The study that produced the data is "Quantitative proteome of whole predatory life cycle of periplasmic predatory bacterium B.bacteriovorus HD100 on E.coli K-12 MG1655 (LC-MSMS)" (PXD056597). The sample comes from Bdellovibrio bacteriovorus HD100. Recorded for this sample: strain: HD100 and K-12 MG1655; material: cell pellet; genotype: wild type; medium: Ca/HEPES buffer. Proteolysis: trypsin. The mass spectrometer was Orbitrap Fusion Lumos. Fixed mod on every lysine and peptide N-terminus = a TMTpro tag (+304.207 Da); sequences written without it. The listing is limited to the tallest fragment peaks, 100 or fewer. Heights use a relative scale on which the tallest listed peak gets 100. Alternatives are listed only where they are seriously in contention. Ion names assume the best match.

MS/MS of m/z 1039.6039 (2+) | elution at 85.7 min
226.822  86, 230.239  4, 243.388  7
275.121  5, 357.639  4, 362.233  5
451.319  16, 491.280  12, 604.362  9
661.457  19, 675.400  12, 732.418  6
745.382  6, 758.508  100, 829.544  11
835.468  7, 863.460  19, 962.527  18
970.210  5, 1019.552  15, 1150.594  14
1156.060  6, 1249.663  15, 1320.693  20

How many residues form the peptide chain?
15 residues long.

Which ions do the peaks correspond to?
362.233 b1 | 451.319 y1 | 491.280 b2 | 604.362 b3 | 661.457 y3 | 675.400 b4 | 732.418 b5 | 758.508 y4 | 829.544 y5 | 835.468 a6 | 863.460 b6 | 962.527 b7 | 1019.552 b8 | 1150.594 b9 | 1249.663 b10 | 1320.693 b11

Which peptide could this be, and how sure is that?
GEIAGMVGMVAPPLK - 0.99

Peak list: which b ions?
b1, b2, b3, b4, b5, b6, b7, b8, b9, b10 and b11.

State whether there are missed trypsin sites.
Zero missed sites.